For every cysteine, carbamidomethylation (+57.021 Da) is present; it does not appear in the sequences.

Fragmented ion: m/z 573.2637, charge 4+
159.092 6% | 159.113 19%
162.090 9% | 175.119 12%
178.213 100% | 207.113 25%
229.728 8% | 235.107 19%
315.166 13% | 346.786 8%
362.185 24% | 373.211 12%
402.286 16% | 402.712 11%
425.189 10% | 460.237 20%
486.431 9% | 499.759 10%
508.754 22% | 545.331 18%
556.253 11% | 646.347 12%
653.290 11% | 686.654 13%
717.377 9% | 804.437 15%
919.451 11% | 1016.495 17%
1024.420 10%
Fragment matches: 207.113 is a2; 235.107 is b2; 315.166 is y5-NH3(2+); 402.286 is y3; 402.712 is y7(2+); 508.754 is y9(2+); 646.347 is y5; 653.290 is y12(2+); 717.377 is y6; 919.451 is y8; 1016.495 is y9
Plausible peptides:
* FSVEYAKCDSSPDSAEDVRK: 0.90
Share of listed intensity explained: 35%
Source protein: Alpha-2-HS-glycoprotein (AHSG, F6WRS6)
Residues whose order the peaks leave open: F1-S2, V3-C8, D9-S11, E16-D17, V18-K20

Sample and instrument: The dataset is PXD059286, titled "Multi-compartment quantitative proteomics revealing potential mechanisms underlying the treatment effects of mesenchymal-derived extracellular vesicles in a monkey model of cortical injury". Taxon: Macaca mulatta. Enzyme used for proteolysis: trypsin. How were the spectra acquired? On Orbitrap Fusion Lumos, using HCD.